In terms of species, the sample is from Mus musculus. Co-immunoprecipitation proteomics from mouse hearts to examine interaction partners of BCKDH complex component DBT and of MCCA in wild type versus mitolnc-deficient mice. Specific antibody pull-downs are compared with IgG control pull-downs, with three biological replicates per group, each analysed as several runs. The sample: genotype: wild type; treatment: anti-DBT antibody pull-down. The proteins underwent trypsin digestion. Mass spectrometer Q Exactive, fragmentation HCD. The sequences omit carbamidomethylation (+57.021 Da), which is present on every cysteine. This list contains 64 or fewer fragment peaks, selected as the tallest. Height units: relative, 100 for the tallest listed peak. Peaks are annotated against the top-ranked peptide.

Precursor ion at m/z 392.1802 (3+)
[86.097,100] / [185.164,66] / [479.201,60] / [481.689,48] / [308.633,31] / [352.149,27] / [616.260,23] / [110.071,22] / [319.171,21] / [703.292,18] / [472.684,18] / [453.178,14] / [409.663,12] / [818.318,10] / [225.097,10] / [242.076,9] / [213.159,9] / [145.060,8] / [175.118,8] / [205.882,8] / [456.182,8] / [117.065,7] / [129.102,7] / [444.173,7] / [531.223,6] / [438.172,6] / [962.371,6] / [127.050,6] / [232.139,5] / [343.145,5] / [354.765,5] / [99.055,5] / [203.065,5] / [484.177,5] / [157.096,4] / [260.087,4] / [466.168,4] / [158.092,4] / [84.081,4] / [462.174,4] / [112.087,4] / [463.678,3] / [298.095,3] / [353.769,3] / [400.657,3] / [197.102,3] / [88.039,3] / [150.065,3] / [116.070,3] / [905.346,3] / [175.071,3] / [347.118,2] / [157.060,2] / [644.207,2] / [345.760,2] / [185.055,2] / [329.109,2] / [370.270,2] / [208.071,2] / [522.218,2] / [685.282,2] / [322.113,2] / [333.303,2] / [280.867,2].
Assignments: none made
Matches: no reliable match
Precursor neutral mass: 1173.519 Da